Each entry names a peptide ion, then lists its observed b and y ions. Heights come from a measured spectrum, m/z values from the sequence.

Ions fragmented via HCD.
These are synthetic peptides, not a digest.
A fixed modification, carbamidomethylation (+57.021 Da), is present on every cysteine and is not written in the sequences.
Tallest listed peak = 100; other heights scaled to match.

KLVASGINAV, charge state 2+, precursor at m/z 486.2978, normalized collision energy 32
mz[118.086]=69 y1
mz[189.123]=78 y2
mz[242.186]=14 b2
mz[303.166]=15 y3
mz[341.255]=40 b3
mz[412.292]=25 b4
mz[427.758]=10 b9++
mz[499.324]=19 b5
mz[556.345]=81 b6
mz[669.429]=76 b7
mz[783.472]=100 b8
mz[854.509]=30 b9

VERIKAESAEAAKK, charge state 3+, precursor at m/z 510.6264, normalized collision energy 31
mz[147.113]=100 y1
mz[229.118]=11 b2
mz[275.208]=21 y2
mz[313.703]=11 b5++
mz[346.245]=11 y3
mz[349.221]=32 b6++
mz[352.701]=21 y7++
mz[385.219]=16 b3
mz[413.743]=68 b7++
mz[417.222]=11 y8++
mz[417.282]=37 y4
mz[452.740]=21 y9++
mz[457.259]=26 b8++
mz[492.777]=21 b9++
mz[498.303]=21 b4
mz[516.788]=5 y10++
mz[546.325]=42 y5
mz[557.299]=37 b10++
mz[592.817]=47 b11++
mz[617.362]=37 y6
mz[626.398]=53 b5
mz[628.336]=74 b12++
mz[651.380]=11 y12++
mz[692.383]=74 b13++
mz[697.436]=21 b6
mz[704.394]=74 y7
mz[715.902]=26 y13++
mz[826.478]=21 b7
mz[833.436]=21 y8
mz[904.473]=11 y9
mz[1113.590]=5 b10
mz[1184.627]=11 b11
mz[1255.664]=21 b12

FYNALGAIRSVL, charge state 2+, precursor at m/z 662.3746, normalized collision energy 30
mz[132.102]=2 y1
mz[311.139]=21 b2
mz[425.182]=32 b3
mz[474.303]=10 y4
mz[496.219]=22 b4
mz[587.388]=11 y5
mz[609.303]=5 b5
mz[658.425]=12 y6
mz[666.325]=2 b6
mz[715.446]=100 y7
mz[828.530]=46 y8
mz[899.567]=22 y9
mz[1006.547]=2 b9
mz[1013.610]=36 y10
mz[1093.579]=2 b10
mz[1176.674]=2 y11

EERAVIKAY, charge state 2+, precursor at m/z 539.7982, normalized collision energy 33
mz[182.081]=48 y1
mz[253.118]=35 y2
mz[293.153]=1 b5++
mz[381.213]=15 y3
mz[410.756]=2 y7++
mz[413.743]=4 b7++
mz[415.194]=5 b3
mz[449.261]=73 b8++
mz[475.277]=7 y8++
mz[486.231]=6 b4
mz[494.297]=3 y4
mz[585.299]=46 b5
mz[698.383]=100 b6
mz[826.478]=66 b7
mz[897.515]=5 b8

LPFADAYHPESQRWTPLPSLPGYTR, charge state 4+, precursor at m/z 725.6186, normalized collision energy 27
mz[175.119]=2 y1
mz[211.144]=29 b2
mz[297.156]=59 y5++
mz[353.698]=2 y6++
mz[358.213]=7 b3
mz[429.250]=2 b4
mz[445.740]=39 y8++
mz[458.222]=7 b8++
mz[496.251]=10 y4
mz[544.277]=2 b5
mz[593.304]=100 y5
mz[600.622]=5 b15+++
mz[632.972]=17 b16+++
mz[662.346]=17 y17+++
mz[670.667]=20 b17+++
mz[706.388]=7 y6
mz[708.032]=7 y18+++
mz[732.029]=15 b19+++
mz[769.723]=2 b20+++
mz[778.377]=5 b7
mz[786.066]=10 y20+++
mz[793.420]=10 y7
mz[824.408]=17 y21+++
mz[848.087]=51 y22+++
mz[879.968]=5 y15++
mz[890.473]=46 y8
mz[897.110]=98 y23+++
mz[900.429]=12 b15++
mz[915.436]=12 b8
mz[929.461]=49 y24+++
mz[948.955]=15 b16++
mz[993.016]=51 y17++
mz[1005.497]=17 b17++
mz[1061.545]=7 y18++
mz[1097.539]=12 b19++
mz[1100.610]=7 y10
mz[1143.077]=2 y19++
mz[1154.081]=5 b20++

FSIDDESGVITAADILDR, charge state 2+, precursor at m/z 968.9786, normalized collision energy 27
mz[175.119]=10 y1
mz[235.108]=9 b2
mz[290.146]=8 y2
mz[403.230]=14 y3
mz[463.219]=12 b4
mz[516.314]=11 y4
mz[578.246]=6 b5
mz[631.341]=11 y5
mz[702.378]=20 y6
mz[707.288]=6 b6
mz[773.415]=28 y7
mz[794.320]=4 b7
mz[874.463]=74 y8
mz[950.410]=10 b9
mz[987.547]=100 y9
mz[1063.494]=5 b10
mz[1086.615]=12 y10
mz[1143.637]=48 y11
mz[1230.669]=54 y12
mz[1359.711]=16 y13
mz[1474.738]=14 y14
mz[1589.765]=24 y15

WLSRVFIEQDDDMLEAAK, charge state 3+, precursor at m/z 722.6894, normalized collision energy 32
mz[147.113]=75 y1
mz[218.150]=47 y2
mz[289.187]=76 y3
mz[300.171]=11 b2
mz[395.224]=22 b6++
mz[418.230]=80 y4
mz[531.314]=57 y5
mz[543.304]=8 b4
mz[642.372]=31 b5
mz[662.354]=47 y6
mz[777.381]=40 y7
mz[789.441]=100 b6
mz[892.408]=65 y8
mz[902.525]=77 b7
mz[933.949]=94 y16++
mz[990.491]=58 y17++
mz[1007.435]=92 y9
mz[1031.567]=64 b8
mz[1135.494]=24 y10
mz[1264.536]=25 y11

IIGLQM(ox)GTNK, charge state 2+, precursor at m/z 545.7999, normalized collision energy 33
mz[147.113]=4 y1
mz[227.175]=20 b2
mz[261.156]=5 y2
mz[284.197]=17 b3
mz[347.663]=2 y6++
mz[362.203]=3 y3
mz[397.281]=1 b4
mz[404.205]=3 y7++
mz[419.225]=13 y4
mz[489.258]=8 y9++
mz[566.260]=13 y5
mz[694.319]=15 y6
mz[807.403]=6 y7
mz[864.424]=100 y8
mz[977.508]=12 y9

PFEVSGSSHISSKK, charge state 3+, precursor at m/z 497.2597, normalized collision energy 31
mz[147.113]=49 y1
mz[245.128]=71 b2
mz[275.208]=8 y2
mz[350.211]=14 y6++
mz[362.240]=10 y3
mz[374.171]=57 b3
mz[393.727]=6 y7++
mz[437.243]=6 y8++
mz[449.272]=49 y4
mz[464.712]=17 b9++
mz[465.754]=19 y9++
mz[473.239]=14 b4
mz[509.270]=98 y10++
mz[521.254]=6 b10++
mz[558.804]=73 y11++
mz[560.271]=3 b5
mz[562.356]=36 y5
mz[564.770]=5 b11++
mz[617.293]=2 b6
mz[623.325]=100 y12++
mz[672.333]=8 b13++
mz[696.859]=98 y13++
mz[699.415]=11 y6
mz[786.447]=11 y7
mz[791.357]=2 b8
mz[873.479]=10 y8
mz[928.416]=6 b9
mz[930.500]=25 y9
mz[1017.532]=62 y10
mz[1116.601]=19 y11

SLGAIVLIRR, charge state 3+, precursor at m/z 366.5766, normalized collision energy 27
mz[175.119]=7 y1
mz[201.123]=5 b2
mz[328.732]=3 y5++
mz[385.274]=4 y6++
mz[420.793]=4 y7++
mz[444.304]=2 y3
mz[449.303]=100 y8++
mz[505.845]=4 y9++
mz[557.388]=3 y4
mz[656.457]=2 y5

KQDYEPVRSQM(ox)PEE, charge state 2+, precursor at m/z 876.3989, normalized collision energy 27
mz[257.161]=13 b2
mz[372.188]=35 b3
mz[374.156]=100 y3
mz[521.191]=15 y4
mz[535.251]=12 b4
mz[664.294]=50 b5
mz[689.825]=30 b11++
mz[802.872]=39 b13++
mz[812.351]=12 y13++
mz[860.415]=8 b7
mz[892.383]=8 y7
mz[1016.516]=6 b8
mz[1088.504]=71 y9
mz[1217.547]=14 y10
mz[1231.607]=8 b10
mz[1378.642]=14 b11
mz[1495.637]=11 y12

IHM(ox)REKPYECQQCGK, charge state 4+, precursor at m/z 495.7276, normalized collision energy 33
mz[147.113]=21 y1
mz[204.134]=53 y2
mz[251.150]=55 b2
mz[364.165]=100 y3
mz[390.660]=9 y6++
mz[400.866]=9 b9+++
mz[406.216]=10 b6++
mz[454.209]=20 b10+++
mz[476.208]=17 y11+++
mz[492.223]=59 y4
mz[496.896]=13 b11+++
mz[528.242]=5 y12+++
mz[536.274]=13 b8++
mz[577.253]=15 y13+++
mz[585.239]=14 y9++
mz[600.795]=47 b9++
mz[611.932]=16 b14+++
mz[620.282]=31 y5
mz[622.940]=75 y14+++
mz[680.810]=37 b10++
mz[683.329]=8 b5
mz[744.840]=19 b11++
mz[780.313]=41 y6
mz[791.859]=5 y12++
mz[808.869]=4 b12++
mz[811.424]=6 b6
mz[865.376]=5 y13++
mz[909.355]=7 y7

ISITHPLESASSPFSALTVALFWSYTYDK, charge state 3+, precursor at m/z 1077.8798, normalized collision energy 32
mz[147.113]=22 y1
mz[201.123]=17 b2
mz[262.140]=48 y2
mz[425.203]=61 y3
mz[525.285]=9 b10++
mz[526.251]=79 y4
mz[552.314]=42 b5
mz[612.317]=5 b12++
mz[649.367]=4 b6
mz[660.843]=8 b13++
mz[689.314]=58 y5
mz[734.378]=12 b14++
mz[747.369]=5 y12++
mz[762.451]=12 b7
mz[776.346]=94 y6
mz[777.894]=11 b15++
mz[813.412]=24 b16++
mz[869.954]=5 b17++
mz[891.493]=25 b8
mz[920.478]=13 b18++
mz[962.425]=81 y7
mz[978.525]=15 b9
mz[1049.563]=27 b10
mz[1109.494]=90 y8
mz[1136.595]=23 b11
mz[1222.578]=53 y9
mz[1223.627]=100 b12
mz[1293.615]=78 y10
mz[1320.679]=4 b13
mz[1392.683]=29 y11
mz[1467.748]=16 b14
mz[1493.731]=31 y12
mz[1554.780]=6 b15
mz[1606.815]=7 y13
mz[1625.817]=12 b16
mz[1677.852]=5 y14
mz[1738.901]=6 b17